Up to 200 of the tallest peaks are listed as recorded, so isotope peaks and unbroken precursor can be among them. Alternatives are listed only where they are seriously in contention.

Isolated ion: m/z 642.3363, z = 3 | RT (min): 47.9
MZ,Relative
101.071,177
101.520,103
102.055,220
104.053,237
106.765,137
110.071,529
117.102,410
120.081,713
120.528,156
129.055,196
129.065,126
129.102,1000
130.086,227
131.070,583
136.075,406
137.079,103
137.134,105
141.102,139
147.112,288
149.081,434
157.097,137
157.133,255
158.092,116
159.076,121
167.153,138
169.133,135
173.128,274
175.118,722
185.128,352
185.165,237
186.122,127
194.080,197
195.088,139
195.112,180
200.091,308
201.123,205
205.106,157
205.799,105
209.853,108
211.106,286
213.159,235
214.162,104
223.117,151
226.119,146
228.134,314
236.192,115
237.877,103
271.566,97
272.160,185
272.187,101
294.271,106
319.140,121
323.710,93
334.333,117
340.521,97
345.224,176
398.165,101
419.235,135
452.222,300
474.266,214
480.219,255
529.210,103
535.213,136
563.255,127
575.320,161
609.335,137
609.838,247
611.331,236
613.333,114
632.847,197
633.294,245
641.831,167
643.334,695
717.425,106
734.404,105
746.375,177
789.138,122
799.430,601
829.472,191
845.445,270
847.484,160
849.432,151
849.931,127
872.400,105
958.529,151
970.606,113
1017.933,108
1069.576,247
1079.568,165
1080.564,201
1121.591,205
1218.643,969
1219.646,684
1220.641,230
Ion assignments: y1 +R 175.118, y5 633.294, y6 +L 746.375, y7 +V 845.445, y8 +I 958.529, y9 +Y 1121.591, y10 +P 1218.643, y15(2+) 849.432, b2 +VQ 228.134, y1-NH3 158.092, b2-NH3 211.106, imm. Q 101.071, imm. E 102.055, imm. H 110.071, imm. Y 136.075, imm. Y M+1 137.079, y15(2+) M+1 849.931, y10 M+1 1219.646, y10 M+2 1220.641
Leading candidate: VQGIDGHPYIVLNNTER (secure, 99%)
Modifications: none
Chemical formula: C84H133N25O27
Error: +3.5 ppm
Intensity explained: 28%
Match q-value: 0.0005
Protein match: Cingulin-like protein 1 (Cgnl1, Q6AW69)
Species: Mus musculus
Measured neutral mass: 1923.987 Da
Order not fixed by the main ion series: V1-Q2, G3-H7, N13-E16

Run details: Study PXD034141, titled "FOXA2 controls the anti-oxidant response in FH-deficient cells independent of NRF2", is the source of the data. Source organism: Mus musculus. The sample: strain: Fh1fl/fl cell line; material: cells; genotype: wild type (Fh1 floxed); time: 48 hours culture; extract: RIME immunoprecipitation, on-bead tryptic digest. Cleaved with trypsin. Fragment spectra were generated by HCD and measured on Q Exactive HF.